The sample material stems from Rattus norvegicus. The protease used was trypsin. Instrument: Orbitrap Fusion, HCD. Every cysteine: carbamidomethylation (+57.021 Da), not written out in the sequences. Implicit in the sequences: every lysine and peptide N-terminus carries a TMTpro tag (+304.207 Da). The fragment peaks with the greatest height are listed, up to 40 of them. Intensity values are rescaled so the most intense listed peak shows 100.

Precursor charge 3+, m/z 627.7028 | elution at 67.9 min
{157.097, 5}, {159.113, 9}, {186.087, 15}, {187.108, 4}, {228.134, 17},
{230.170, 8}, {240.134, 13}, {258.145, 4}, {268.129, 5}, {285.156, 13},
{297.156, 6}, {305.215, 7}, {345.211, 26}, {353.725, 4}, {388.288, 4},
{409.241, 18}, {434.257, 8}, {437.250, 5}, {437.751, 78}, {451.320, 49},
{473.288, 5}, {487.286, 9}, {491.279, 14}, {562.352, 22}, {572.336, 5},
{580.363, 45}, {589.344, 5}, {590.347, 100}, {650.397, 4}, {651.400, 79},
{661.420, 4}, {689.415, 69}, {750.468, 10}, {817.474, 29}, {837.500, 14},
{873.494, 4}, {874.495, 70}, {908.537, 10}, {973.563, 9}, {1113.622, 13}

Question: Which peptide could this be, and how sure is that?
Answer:
1) EGVVQGVASVAEK (confidence 99%)

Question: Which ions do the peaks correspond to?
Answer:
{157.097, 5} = GV internal, {159.113, 9} = SV-CO internal, {186.087, 15} = QG internal, {187.108, 4} = SV internal, {228.134, 17} = VQ internal,
{230.170, 8} = unknown, {240.134, 13} = VAS-H2O internal, {258.145, 4} = VAS internal, {268.129, 5} = unknown, {285.156, 13} = VQG internal,
{297.156, 6} = unknown, {305.215, 7} = intact tag, {345.211, 26} = unknown, {353.725, 4} = unknown, {388.288, 4} = unknown,
{409.241, 18} = unknown, {434.257, 8} = b1, {437.250, 5} = unknown, {437.751, 78} = unknown, {451.320, 49} = y1,
{473.288, 5} = unknown, {487.286, 9} = unknown, {491.279, 14} = b2, {562.352, 22} = a3, {572.336, 5} = b3-H2O,
{580.363, 45} = y2, {589.344, 5} = unknown, {590.347, 100} = b3, {650.397, 4} = unknown, {651.400, 79} = y3,
{661.420, 4} = a4, {689.415, 69} = b4, {750.468, 10} = y4, {817.474, 29} = b5, {837.500, 14} = y5,
{873.494, 4} = unknown, {874.495, 70} = b6, {908.537, 10} = y6, {973.563, 9} = b7, {1113.622, 13} = b9-H2O

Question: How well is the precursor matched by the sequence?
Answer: Compared with the calculated m/z (627.7028), the error amounts to +0.1 ppm.

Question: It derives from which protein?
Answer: Beta-synuclein (Sncb, Q63754), residues 46 to 58.

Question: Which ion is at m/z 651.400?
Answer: The signal at m/z 651.400 corresponds to y3, namely the last 3 residues (AEK), charge 1+.

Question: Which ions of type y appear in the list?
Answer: y1, y2, y3, y4, y5 and y6.